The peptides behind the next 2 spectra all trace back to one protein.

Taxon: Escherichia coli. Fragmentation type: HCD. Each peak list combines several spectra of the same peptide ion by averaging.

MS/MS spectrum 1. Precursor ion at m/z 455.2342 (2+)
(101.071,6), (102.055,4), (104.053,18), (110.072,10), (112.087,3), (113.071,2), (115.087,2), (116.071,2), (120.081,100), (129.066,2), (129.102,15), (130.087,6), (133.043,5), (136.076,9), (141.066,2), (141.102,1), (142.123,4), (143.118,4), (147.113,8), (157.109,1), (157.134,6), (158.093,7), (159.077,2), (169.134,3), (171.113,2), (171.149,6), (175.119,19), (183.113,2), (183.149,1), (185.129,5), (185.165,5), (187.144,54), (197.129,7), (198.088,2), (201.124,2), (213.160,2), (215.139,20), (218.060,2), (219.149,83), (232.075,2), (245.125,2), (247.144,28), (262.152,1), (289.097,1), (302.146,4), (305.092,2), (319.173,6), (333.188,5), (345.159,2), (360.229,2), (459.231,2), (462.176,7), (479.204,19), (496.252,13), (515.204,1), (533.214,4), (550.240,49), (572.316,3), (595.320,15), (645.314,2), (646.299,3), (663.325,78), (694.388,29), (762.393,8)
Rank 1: FVIAC[+57.0215]GSR - 99%
Fragment ions:
(101.071,6) = none, (102.055,4) = none, (104.053,18) = none, (110.072,10) = none, (112.087,3) = Imm-R-NH3, (113.071,2) = none, (115.087,2) = none, (116.071,2) = none, (120.081,100) = Imm-F, (129.066,2) = none, (129.102,15) = none, (130.087,6) = none, (133.043,5) = Imm-C(cam), (136.076,9) = none, (141.066,2) = none, (141.102,1) = none, (142.123,4) = none, (143.118,4) = none, (147.113,8) = none, (157.109,1) = y1-H2O, (157.134,6) = internal IA-CO, (158.093,7) = y1-NH3, (159.077,2) = none, (169.134,3) = none, (171.113,2) = none, (171.149,6) = none, (175.119,19) = y1, (183.113,2) = none, (183.149,1) = none, (185.129,5) = internal IA, (185.165,5) = internal VI-CO, (187.144,54) = none, (197.129,7) = none, (198.088,2) = none, (201.124,2) = none, (213.160,2) = internal VI, (215.139,20) = none, (218.060,2) = internal C[+57.0215]G, (219.149,83) = a2, (232.075,2) = internal AC[+57.0215], (245.125,2) = y2-NH3, (247.144,28) = b2, (262.152,1) = y2, (289.097,1) = internal AC[+57.0215]G, (302.146,4) = y3-NH3, (305.092,2) = internal C[+57.0215]GS, (319.173,6) = y3, (333.188,5) = none, (345.159,2) = internal IAC[+57.0215], (360.229,2) = b3, (459.231,2) = none, (462.176,7) = y4-NH3, (479.204,19) = y4, (496.252,13) = none, (515.204,1) = none, (533.214,4) = y5-NH3, (550.240,49) = y5, (572.316,3) = none, (595.320,15) = none, (645.314,2) = y6-H2O, (646.299,3) = y6-NH3, (663.325,78) = y6, (694.388,29) = none, (762.393,8) = y7

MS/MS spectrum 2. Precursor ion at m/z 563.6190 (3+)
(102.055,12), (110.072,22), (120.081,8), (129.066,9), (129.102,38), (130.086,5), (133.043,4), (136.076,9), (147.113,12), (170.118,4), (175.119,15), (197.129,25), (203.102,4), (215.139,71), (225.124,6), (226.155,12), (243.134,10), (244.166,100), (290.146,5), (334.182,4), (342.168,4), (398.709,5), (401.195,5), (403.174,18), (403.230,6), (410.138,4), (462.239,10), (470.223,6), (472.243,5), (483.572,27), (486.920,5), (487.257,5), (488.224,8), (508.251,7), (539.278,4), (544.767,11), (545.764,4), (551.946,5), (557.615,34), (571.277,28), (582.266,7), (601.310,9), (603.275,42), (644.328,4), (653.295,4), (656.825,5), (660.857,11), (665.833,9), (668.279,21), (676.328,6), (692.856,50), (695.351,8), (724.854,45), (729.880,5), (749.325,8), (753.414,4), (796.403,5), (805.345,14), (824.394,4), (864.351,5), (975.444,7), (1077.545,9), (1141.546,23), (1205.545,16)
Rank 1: ETKEILGIHC[+57.0215]FGER - 99%
Fragment ions:
(102.055,12) = a1, (110.072,22) = Imm-H, (120.081,8) = Imm-F, (129.066,9) = none, (129.102,38) = none, (130.086,5) = none, (133.043,4) = Imm-C(cam), (136.076,9) = none, (147.113,12) = none, (170.118,4) = none, (175.119,15) = y1, (197.129,25) = none, (203.102,4) = a2, (215.139,71) = none, (225.124,6) = none, (226.155,12) = none, (243.134,10) = none, (244.166,100) = none, (290.146,5) = none, (334.182,4) = none, (342.168,4) = b3-NH3, (398.709,5) = none, (401.195,5) = none, (403.174,18) = y6++, (403.230,6) = none, (410.138,4) = none, (462.239,10) = none, (470.223,6) = b4-H2O, (472.243,5) = none, (483.572,27) = none, (486.920,5) = y12+++, (487.257,5) = y12+++ M+1, (488.224,8) = none, (508.251,7) = y4, (539.278,4) = none, (544.767,11) = y9++, (545.764,4) = none, (551.946,5) = none, (557.615,34) = precursor-H2O+++, (571.277,28) = none, (582.266,7) = none, (601.310,9) = b5, (603.275,42) = none, (644.328,4) = none, (653.295,4) = none, (656.825,5) = y11-H2O++, (660.857,11) = none, (665.833,9) = y11++, (668.279,21) = y5, (676.328,6) = none, (692.856,50) = none, (695.351,8) = none, (724.854,45) = none, (729.880,5) = y12++, (749.325,8) = none, (753.414,4) = b7-H2O, (796.403,5) = none, (805.345,14) = y6, (824.394,4) = none, (864.351,5) = none, (975.444,7) = y8, (1077.545,9) = none, (1141.546,23) = none, (1205.545,16) = none

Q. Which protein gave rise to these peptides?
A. Soluble pyridine nucleotide transhydrogenase (sthA, P27306).

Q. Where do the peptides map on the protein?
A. FVIACGSR (142-149), ETKEILGIHCFGER (403-416).

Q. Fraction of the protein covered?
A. Of 466 residues, they cover 22 (5%).